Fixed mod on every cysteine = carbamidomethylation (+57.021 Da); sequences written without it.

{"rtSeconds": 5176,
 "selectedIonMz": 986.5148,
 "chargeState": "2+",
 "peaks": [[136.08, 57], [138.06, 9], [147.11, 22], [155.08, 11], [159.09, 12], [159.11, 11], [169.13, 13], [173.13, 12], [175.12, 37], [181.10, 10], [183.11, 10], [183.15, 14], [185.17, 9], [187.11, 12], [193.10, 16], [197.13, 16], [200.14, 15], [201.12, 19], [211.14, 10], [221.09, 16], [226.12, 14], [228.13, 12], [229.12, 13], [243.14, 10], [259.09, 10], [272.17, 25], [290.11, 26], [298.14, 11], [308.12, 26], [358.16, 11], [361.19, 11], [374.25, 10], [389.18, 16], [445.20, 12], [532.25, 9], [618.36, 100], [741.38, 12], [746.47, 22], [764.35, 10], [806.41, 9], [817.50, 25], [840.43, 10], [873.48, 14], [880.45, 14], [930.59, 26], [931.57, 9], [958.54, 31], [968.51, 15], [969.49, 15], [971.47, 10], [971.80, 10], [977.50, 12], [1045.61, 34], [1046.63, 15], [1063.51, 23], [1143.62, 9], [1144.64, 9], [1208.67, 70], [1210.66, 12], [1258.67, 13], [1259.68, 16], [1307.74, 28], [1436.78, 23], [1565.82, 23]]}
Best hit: GYSVEEVYDLAKPFGGLK
Assignment confidence: 99%
Modifications: none
Formula: C92H138N20O28
Calculated mass: 1970.9989 Da
Error: +8.2 ppm
Intensity explained: 58%
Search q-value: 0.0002
Protein's organism: Homo sapiens
Stretches of unproven order: G1-Y2, P13-F14, G15-L17
Fragment annotation: 618.36 is y6, 1208.67 is y11, 136.08 is Imm-Y, 1045.61 is y10, 1307.74 is y12, 308.12 is b3, 930.59 is y9, 290.11 is b3-H2O, 817.50 is y8, 1565.82 is y14, 1436.78 is y13, 147.11 is y1, 746.47 is y7, 201.12 is VE-CO internal, 389.18 is b4-H2O, 221.09 is b2, 193.10 is a2, 200.14 is AK internal, 229.12 is VE internal, 977.50 is precursor-H2O++, 228.13 is GGL internal, 187.11 is SV internal, 445.20 is SVEE internal, 159.11 is SV-CO internal, 358.16 is VEE internal, 259.09 is EE internal, 374.25 is y4, 764.35 is b7

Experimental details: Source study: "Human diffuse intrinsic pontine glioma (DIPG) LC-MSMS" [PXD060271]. The sample was sourced from Homo sapiens. Recorded for this sample: material: cells; extract: anti-Flag immunoprecipitation. The peptides come from proteins digested with trypsin. Instrument: Q Exactive HF; fragmentation: HCD.